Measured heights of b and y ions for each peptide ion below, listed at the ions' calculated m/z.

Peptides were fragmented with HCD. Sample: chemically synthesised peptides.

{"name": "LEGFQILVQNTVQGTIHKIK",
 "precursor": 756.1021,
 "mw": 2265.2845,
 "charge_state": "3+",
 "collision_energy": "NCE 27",
 "mass": [1465.849, 1366.780, 1238.722, 1077.108, 1023.631, 1012.586, 984.075, 924.562, 910.541, 846.512, 801.451, 796.504, 789.970, 733.428, 688.366, 683.894, 619.864, 575.282, 525.351, 447.224, 388.292, 300.155, 260.197, 243.134, 147.113],
 "rel_int": [5, 4, 5, 14, 6, 100, 12, 15, 42, 50, 4, 10, 61, 31, 12, 12, 4, 10, 9, 8, 6, 25, 3, 56, 4],
 "annotation": ["y13", "y12", "y11", "y19^2", "y9", "y18^2", "y17^2", "y8", "y16^2", "y15^2", "b7", "y7", "y14^2", "y13^2", "b6", "y12^2", "y11^2", "b5", "y4", "b4", "y3", "b3", "y2", "b2", "y1"]}

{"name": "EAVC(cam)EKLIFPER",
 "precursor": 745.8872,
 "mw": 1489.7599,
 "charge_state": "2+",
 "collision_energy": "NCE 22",
 "mass": [1316.656, 1290.688, 1191.619, 1090.560, 1031.588, 943.492, 902.546, 830.408, 774.451, 717.324, 681.366, 661.367, 645.847, 596.313, 589.229, 548.283, 460.186, 401.214, 300.155, 201.087, 175.119],
 "rel_int": [11, 3, 25, 33, 24, 59, 31, 32, 55, 13, 35, 48, 62, 59, 16, 100, 7, 65, 11, 17, 23],
 "annotation": ["b11", "y10", "y9", "b9", "y8", "b8", "y7", "b7", "y6", "b6", "y11^2", "y5", "y10^2", "y9^2", "b5", "y4", "b4", "y3", "b3", "b2", "y1"]}

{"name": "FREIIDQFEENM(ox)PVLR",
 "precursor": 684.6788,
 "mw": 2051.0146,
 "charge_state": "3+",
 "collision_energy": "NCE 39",
 "mass": [1421.670, 1307.627, 1178.584, 1049.542, 1003.488, 902.473, 874.445, 774.414, 745.403, 659.388, 546.303, 484.324, 433.219, 387.711, 387.271, 304.177, 288.203, 242.666, 175.119],
 "rel_int": [2, 2, 5, 6, 8, 50, 17, 100, 13, 32, 39, 84, 22, 4, 8, 9, 19, 4, 41],
 "annotation": ["b11", "b10", "b9", "b8", "y8", "b7", "y7", "b6", "y6", "b5", "b4", "y4", "b3", "b6^2", "y3", "b2", "y2", "y4^2", "y1"]}